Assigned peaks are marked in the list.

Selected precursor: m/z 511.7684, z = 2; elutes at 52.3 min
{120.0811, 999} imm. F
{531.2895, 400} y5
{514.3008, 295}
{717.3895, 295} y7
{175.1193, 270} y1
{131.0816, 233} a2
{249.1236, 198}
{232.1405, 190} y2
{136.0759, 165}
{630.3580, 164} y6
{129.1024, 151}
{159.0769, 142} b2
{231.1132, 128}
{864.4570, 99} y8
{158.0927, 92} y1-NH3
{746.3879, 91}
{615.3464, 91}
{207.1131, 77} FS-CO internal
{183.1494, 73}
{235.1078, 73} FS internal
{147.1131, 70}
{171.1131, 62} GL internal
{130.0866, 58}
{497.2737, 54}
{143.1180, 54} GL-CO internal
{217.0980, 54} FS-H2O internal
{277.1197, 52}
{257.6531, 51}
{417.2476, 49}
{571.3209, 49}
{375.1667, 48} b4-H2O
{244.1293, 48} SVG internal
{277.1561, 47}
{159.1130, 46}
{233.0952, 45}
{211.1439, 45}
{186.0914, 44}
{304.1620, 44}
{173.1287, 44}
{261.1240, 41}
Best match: SAFSVGLEGR [0.99]
Chemical formula: C44H71N13O15
Calculated monoisotopic mass: 1021.5193 Da
Precursor mass error: +2.9 ppm
Share of listed intensity explained: 63%
Backbone bonds with an ion: 6 of 9
Precursor neutral mass: 1021.522 Da
Stretches of unproven order: S1-A2, G6-E8

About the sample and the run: Digestion enzyme: trypsin. Setup: Q Exactive, HCD.